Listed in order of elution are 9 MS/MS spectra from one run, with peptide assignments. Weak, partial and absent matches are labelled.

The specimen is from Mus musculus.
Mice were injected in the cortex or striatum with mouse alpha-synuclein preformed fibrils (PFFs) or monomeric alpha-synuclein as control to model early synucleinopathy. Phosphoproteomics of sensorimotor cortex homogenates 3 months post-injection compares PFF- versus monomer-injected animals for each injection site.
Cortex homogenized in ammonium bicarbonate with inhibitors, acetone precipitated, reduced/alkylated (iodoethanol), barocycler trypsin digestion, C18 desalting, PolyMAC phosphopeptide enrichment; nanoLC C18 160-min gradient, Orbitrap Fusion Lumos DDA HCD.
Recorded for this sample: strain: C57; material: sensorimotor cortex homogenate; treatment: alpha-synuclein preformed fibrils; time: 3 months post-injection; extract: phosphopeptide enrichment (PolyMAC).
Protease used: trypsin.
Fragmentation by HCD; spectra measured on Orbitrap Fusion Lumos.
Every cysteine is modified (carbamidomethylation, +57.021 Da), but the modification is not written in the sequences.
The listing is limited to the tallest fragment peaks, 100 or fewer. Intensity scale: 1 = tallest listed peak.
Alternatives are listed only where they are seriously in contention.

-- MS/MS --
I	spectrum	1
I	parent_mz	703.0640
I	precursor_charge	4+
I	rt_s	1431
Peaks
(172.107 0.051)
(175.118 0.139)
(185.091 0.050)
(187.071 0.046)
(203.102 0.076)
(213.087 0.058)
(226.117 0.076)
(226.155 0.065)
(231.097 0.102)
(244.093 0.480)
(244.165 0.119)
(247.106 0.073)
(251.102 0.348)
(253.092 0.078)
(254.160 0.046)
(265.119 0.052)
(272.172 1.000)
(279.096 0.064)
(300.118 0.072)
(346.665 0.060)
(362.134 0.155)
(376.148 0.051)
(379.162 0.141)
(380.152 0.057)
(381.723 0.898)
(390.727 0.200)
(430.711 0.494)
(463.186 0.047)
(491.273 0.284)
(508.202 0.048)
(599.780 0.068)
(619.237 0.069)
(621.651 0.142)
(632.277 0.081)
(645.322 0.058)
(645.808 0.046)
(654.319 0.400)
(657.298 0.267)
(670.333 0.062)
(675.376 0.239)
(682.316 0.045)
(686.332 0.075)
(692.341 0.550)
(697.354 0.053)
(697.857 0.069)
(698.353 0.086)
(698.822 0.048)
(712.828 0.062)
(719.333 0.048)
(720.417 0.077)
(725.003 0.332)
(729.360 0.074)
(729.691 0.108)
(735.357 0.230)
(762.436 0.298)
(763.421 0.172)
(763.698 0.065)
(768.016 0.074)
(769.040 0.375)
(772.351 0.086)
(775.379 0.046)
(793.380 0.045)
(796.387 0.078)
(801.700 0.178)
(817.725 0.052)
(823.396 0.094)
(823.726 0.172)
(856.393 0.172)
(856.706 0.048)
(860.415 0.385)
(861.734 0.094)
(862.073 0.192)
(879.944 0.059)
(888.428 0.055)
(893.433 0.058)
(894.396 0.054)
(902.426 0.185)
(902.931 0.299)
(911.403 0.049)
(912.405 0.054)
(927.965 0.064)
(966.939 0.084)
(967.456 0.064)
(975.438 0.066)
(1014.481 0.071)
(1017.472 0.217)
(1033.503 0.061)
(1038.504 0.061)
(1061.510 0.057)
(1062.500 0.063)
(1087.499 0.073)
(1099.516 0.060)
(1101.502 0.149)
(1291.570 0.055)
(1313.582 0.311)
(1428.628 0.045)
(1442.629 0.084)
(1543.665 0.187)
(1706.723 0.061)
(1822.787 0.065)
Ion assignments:
175.118,y1
244.093,b3
254.160,y2-18
272.172,y2
300.118,internal PDS
346.665,y5^2+
381.723,y7-98^2+
430.711,y7^2+
508.202,b5
619.237,b6-18
682.316,internal PDSPRE
697.354,y14-98^2+
697.857,y14-98^2+ M+1
698.353,y14-98^2+ M+2
725.003,y20^3+
762.436,y7-98
768.016,y21^3+
801.700,y22^3+
860.415,y7
894.396,y24^3+
975.438,y8
Rank 1: GADYTEPDSPREPPGGAHDPAPRS(ph)PR
Conf.: 90%
Could also be: none
Precursor mass error: +0.6 ppm | Matched intensity: 35%

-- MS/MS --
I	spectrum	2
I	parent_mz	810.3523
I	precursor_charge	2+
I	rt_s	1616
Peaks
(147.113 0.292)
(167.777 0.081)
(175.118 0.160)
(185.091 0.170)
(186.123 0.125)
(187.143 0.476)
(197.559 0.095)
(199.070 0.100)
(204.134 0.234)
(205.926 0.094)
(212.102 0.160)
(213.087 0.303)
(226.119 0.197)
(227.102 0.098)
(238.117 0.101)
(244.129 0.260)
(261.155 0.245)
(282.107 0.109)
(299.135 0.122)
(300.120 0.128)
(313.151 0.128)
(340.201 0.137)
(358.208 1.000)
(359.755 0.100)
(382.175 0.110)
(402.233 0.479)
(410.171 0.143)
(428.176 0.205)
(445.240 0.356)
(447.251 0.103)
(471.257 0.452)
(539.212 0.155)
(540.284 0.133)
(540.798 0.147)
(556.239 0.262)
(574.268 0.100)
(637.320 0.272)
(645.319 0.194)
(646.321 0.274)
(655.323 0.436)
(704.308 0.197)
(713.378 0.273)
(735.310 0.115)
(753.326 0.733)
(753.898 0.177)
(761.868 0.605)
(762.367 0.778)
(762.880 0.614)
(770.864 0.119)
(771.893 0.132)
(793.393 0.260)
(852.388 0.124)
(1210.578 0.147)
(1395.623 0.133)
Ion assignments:
147.113,y1
186.123,y2-18
204.134,y2
212.102,internal PGG
226.119,b2-18
227.102,b2-17
244.129,b2
261.155,y3
299.135,internal SPGG
313.151,b3-18
358.208,y4
445.240,y5
645.319,y7
Rank 1: KDSGSSS(ph)VFAESPGGK
Conf.: 35%
Could also be: KDS(ph)GSSSVFAESPGGK 20%; KDSGSS(ph)SVFAESPGGK 15%; KDSGS(ph)SSVFAESPGGK 10%
The fragments leave the site open.

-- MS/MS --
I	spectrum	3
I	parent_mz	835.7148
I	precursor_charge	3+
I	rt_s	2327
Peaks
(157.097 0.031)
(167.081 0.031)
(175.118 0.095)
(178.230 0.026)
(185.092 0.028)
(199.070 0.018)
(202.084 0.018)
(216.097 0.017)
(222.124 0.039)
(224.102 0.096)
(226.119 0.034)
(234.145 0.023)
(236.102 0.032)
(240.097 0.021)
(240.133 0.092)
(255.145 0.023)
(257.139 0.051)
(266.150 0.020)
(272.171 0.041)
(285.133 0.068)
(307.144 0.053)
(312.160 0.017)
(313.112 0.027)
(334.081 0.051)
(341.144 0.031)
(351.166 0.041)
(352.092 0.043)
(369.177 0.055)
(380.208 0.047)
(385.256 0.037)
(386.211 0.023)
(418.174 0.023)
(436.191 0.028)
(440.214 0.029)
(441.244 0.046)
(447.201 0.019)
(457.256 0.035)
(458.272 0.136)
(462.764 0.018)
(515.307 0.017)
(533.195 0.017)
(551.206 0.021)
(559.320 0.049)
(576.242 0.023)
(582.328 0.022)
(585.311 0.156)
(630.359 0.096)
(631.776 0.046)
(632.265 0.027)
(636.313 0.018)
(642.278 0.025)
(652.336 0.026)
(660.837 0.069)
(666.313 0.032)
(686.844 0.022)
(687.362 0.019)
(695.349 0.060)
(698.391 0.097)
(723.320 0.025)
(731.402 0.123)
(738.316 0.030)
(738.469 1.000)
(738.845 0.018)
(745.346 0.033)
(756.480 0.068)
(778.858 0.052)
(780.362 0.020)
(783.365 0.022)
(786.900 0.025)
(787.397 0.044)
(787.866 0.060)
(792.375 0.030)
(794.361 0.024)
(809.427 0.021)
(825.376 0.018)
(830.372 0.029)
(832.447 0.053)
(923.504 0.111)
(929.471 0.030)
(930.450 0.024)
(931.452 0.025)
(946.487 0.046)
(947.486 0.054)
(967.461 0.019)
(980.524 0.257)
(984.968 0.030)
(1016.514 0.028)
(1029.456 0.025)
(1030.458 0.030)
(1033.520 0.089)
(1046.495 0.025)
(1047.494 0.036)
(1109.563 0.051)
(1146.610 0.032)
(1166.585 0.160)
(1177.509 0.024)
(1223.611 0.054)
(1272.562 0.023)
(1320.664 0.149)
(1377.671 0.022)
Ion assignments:
175.118,y1
185.092,b3^2+
222.124,b2-18
240.133,b2
351.166,b3-18
369.177,b3
440.214,b4
441.244,y4-17
458.272,y4
559.320,y5
630.359,y6
731.402,y7
832.447,y8
929.471,y9-17
946.487,y9
947.486,y9 M+1
1033.520,y10
1146.610,y11
Rank 1: (pyro)-QKEAGLSQS(ph)HDDLSNTTATPSVR
Conf.: 70%
Could also be: (pyro)-QKEAGLS(ph)QSHDDLSNTTATPSVR 30%
The fragments leave the site open.

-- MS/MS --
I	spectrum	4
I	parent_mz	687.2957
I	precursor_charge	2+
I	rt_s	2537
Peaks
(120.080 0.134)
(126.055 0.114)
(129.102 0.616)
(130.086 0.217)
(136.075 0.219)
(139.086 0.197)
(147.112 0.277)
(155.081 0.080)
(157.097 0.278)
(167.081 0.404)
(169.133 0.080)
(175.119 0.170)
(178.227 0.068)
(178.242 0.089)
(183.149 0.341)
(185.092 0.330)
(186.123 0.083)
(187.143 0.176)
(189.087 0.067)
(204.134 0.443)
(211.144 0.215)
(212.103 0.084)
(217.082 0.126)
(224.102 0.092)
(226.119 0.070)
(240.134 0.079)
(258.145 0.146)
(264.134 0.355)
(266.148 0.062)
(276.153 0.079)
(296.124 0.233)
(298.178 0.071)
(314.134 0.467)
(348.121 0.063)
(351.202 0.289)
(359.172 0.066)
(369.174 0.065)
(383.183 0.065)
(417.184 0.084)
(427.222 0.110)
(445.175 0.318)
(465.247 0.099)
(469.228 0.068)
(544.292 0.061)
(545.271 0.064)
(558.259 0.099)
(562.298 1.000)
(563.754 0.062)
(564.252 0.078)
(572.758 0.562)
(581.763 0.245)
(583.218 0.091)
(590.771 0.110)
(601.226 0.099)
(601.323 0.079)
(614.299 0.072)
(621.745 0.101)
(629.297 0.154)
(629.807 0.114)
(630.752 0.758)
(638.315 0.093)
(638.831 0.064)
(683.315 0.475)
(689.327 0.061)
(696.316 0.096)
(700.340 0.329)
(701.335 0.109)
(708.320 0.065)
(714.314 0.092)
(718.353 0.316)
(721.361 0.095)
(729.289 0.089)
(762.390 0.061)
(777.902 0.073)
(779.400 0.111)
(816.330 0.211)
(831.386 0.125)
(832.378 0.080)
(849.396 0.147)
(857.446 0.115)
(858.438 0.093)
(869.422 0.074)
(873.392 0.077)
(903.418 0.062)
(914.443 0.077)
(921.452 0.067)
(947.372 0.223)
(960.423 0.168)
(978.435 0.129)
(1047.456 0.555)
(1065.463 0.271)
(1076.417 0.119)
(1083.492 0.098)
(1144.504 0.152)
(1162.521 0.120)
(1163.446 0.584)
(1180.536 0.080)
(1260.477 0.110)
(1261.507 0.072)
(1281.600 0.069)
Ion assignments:
120.080,imm. F
129.102,y1-18
130.086,y1-17
147.112,y1
183.149,a2
186.123,y2-18
204.134,y2
211.144,b2
296.124,internal PSE-18
298.178,b3
314.134,internal PSE
348.121,internal SEM
351.202,y3
359.172,internal PNF
427.222,b4
445.175,internal PSEM
465.247,y4
545.271,y5-17
558.259,b5
562.298,y5
581.763,y11-98^2+
621.745,y11-18^2+
630.752,y11^2+
638.315,precursor-98^2+
714.314,b7-98
718.353,y7-98
729.289,y6
816.330,y7
849.396,y8-98
947.372,y8
978.435,y9-98
1065.463,y10-98
1076.417,y9
1162.521,y11-98
1163.446,y10
Rank 1: IPSEMSS(ph)PNFGK
Conf.: 80%
Could also be: IPSEMS(ph)SPNFGK 20%
The fragments leave the site open.

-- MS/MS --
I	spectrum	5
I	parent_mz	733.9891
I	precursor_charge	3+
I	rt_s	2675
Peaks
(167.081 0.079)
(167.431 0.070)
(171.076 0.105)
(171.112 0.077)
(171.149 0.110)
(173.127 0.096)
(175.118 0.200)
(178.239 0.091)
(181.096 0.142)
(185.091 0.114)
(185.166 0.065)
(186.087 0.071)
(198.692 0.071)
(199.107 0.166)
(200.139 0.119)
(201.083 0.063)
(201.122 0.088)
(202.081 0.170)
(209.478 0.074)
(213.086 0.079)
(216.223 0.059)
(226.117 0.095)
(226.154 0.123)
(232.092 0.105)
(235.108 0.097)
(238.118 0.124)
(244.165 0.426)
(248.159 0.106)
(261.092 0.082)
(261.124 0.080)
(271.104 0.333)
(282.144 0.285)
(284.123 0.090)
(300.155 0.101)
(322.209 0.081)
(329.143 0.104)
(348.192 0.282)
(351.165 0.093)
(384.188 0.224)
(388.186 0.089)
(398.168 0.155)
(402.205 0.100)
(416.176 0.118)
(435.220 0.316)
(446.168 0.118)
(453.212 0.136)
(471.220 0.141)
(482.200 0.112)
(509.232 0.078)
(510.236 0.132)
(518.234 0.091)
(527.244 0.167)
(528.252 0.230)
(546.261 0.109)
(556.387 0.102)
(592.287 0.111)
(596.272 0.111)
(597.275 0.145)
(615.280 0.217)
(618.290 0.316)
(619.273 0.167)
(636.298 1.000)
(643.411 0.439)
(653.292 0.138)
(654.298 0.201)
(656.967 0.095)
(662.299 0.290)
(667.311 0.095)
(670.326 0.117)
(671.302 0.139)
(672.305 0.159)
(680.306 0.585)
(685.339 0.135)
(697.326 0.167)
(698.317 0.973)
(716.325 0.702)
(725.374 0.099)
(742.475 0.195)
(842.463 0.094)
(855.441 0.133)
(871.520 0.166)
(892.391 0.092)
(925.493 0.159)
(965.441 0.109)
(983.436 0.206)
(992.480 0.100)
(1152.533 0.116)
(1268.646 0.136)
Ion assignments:
226.154,y2-18
232.092,b3
244.165,y2
322.209,y6^2+
329.143,b4
398.168,b5-18
416.176,b5
643.411,y6
742.475,y7
871.520,y8
Rank 1: SGSPSDNS(ph)GAEEMEVSLAKPK
Conf.: 55%
Could also be: SGSPS(ph)DNSGAEEMEVSLAKPK 25%; SGS(ph)PSDNSGAEEMEVSLAKPK 5%
The fragments leave the site open.

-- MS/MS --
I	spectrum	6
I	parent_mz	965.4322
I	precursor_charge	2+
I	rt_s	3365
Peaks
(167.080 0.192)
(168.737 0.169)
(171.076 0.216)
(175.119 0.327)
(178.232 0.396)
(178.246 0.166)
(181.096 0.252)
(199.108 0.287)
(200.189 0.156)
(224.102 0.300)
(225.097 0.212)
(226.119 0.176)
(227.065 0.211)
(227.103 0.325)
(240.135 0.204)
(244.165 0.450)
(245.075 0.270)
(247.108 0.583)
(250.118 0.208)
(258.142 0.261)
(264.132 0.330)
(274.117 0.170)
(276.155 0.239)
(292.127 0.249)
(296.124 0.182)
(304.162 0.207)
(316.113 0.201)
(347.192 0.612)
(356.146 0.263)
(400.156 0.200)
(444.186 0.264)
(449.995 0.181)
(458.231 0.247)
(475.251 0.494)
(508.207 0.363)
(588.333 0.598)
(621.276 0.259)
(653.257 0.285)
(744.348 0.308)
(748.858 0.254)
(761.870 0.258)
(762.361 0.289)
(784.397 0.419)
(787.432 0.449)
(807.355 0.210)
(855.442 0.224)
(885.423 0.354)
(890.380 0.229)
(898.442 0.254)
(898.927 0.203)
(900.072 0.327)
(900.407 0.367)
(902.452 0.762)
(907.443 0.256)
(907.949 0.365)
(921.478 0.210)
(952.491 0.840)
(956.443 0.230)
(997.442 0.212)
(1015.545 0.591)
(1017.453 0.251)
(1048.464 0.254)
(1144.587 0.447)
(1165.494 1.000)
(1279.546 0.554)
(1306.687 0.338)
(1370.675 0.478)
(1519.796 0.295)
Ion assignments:
258.142,y2-18
264.132,a2
274.117,b2-18
276.155,y2
292.127,b2
347.192,y3
356.146,internal PEE
458.231,y4-17
475.251,y4
588.333,y5
787.432,y7
885.423,y8-17
902.452,y8
1015.545,y9
1144.587,y10
1370.675,y12
Rank 1: QYTS(ph)PEEIDAQLQAEK
Conf.: 65%
Could also be: QYT(ph)SPEEIDAQLQAEK 35%
The fragments leave the site open.

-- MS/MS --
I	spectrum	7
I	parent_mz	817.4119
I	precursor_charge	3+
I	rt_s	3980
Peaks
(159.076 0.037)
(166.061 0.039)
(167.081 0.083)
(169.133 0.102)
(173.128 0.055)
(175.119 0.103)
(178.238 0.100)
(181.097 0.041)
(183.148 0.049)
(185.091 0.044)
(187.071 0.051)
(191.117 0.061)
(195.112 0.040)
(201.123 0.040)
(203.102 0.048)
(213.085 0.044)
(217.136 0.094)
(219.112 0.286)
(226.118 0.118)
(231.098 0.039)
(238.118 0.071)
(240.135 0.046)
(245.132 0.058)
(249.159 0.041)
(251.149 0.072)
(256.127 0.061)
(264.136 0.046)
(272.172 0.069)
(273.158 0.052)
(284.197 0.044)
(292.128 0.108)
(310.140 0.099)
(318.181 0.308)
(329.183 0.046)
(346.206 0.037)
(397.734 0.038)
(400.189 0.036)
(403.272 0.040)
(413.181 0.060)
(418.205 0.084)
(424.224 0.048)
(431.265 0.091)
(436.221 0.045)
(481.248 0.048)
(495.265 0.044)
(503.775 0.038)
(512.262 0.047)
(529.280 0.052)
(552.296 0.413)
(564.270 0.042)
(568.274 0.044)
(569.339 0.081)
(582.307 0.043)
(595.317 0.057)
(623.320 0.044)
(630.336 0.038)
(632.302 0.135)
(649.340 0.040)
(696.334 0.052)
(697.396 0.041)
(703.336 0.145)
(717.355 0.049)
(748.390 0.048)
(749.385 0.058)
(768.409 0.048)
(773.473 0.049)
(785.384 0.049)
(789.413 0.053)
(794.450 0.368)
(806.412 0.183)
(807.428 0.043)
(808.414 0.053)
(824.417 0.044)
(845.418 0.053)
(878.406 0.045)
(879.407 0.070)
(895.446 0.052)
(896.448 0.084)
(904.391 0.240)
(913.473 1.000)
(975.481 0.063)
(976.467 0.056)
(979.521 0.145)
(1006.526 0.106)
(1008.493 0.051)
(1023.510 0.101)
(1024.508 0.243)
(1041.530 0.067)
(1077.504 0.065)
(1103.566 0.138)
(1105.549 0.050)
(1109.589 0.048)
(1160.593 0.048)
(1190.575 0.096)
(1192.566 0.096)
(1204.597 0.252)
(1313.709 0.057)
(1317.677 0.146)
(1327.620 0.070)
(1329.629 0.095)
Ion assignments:
175.119,y1
226.118,b3
397.734,y7^2+
481.248,b6
495.265,y9-17^2+
503.775,y9^2+
552.296,y10^2+
569.339,y5
697.396,y6
794.450,y7
845.418,b10-98
1006.526,y9
1103.566,y10
1313.709,y12
1329.629,b14-18
Rank 1: GAPAPSPPTS(ph)PPPLPPDPQPSPLR
Conf.: 55%
Could also be: GAPAPS(ph)PPTSPPPLPPDPQPSPLR 20%; GAPAPSPPT(ph)SPPPLPPDPQPSPLR 10%
The fragments leave the site open.
Likely interfering peptide: FAVLYQPLAGNDQAK (2+, m/z 817.93): b2 219.112, b3 318.181, y3 346.206, b4 431.265, y6 632.302, y7 703.336, y9 913.473, y10 1041.530, y11 1204.597, y12 1317.677

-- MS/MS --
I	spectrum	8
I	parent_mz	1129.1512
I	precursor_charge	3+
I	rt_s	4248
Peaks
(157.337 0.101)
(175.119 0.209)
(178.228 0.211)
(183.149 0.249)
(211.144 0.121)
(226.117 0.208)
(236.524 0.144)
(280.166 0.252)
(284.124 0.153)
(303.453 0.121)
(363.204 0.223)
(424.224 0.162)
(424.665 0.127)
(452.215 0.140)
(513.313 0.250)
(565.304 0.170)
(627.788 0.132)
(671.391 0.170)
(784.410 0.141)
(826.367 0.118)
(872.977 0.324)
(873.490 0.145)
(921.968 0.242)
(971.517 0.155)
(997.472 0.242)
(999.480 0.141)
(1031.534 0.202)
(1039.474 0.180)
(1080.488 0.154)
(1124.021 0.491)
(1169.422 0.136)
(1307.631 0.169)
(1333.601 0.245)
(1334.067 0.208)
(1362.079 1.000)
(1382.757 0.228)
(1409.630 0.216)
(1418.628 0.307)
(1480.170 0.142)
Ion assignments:
175.119,y1
183.149,internal PL-28
211.144,internal PL
226.117,internal PQ
452.215,b5-98
513.313,y4
565.304,b6-98
971.517,y8
999.480,y17-18^2+
1080.488,y19^2+
1124.021,y20^2+
1362.079,y25^2+
1409.630,y26-18^2+
1418.628,y26^2+
Rank 1: DGS(ph)PLLGGCSDSSGSLREEEGEDEESLPQLR
Conf.: 90%
Could also be: none
Precursor mass error: +0.5 ppm | Matched intensity: 46%

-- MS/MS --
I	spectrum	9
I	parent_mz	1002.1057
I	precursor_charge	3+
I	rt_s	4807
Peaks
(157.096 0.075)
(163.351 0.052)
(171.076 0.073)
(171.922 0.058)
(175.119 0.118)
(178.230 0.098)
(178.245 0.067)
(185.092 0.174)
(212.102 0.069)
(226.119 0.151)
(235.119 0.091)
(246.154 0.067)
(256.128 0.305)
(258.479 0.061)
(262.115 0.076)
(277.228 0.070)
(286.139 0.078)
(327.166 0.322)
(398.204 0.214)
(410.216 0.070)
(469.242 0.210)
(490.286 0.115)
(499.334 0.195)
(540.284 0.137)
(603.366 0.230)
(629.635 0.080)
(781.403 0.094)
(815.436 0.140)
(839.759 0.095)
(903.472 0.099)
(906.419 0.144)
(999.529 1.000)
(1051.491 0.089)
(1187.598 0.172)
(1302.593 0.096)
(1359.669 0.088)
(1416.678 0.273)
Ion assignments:
157.096,internal VG
175.119,y1
185.092,internal PS
235.119,internal PH
246.154,y2
286.139,internal STP
490.286,y4
603.366,y5
815.436,y7
906.419,b9
999.529,y9
1187.598,y11
1359.669,y13
1416.678,y14
Rank 1: DMPHPLAGSS(ph)SEEAVGGDSTPSPDLLMAR
Conf.: 40%
Could also be: DMPHPLAGSSS(ph)EEAVGGDSTPSPDLLMAR 40%; DMPHPLAGS(ph)SSEEAVGGDSTPSPDLLMAR 10%
The fragments leave the site open.